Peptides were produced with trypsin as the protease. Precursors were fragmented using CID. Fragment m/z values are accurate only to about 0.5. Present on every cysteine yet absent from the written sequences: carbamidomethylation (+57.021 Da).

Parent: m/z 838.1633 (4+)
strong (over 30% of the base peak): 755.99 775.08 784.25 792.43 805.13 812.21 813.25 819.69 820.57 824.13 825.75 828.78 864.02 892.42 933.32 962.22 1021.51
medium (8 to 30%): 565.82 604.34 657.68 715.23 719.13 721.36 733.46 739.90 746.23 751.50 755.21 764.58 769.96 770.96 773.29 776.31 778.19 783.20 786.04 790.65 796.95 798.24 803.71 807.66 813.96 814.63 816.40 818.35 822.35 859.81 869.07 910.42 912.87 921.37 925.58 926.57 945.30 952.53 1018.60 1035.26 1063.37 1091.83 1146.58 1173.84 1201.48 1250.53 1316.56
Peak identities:
- y5, 604.34
- y6 +F, 751.50
- y7 +A, 822.35
- y16(2+), 812.21
- y17(2+) +I, 869.07
- y18(2+) +E, 933.32
- y19(2+) +G, 962.22
- y20(2+) +I, 1018.60
- b11, 1201.48
- b16(2+), 864.02
- b17(2+) +G, 892.42
Leading candidate: FVDDPQTEGIVLIGEIGGTAEEDAAAFIQESK
Estimated confidence: 90%
Modifications: none; Chemical formula: C147H229N35O54; Monoisotopic mass: 3348.6249 Da; Cleavages seen: 10 of 31; Neutral mass: 3348.624 Da; Stretches of unproven order: F1-V11, G18-A25, I28-K32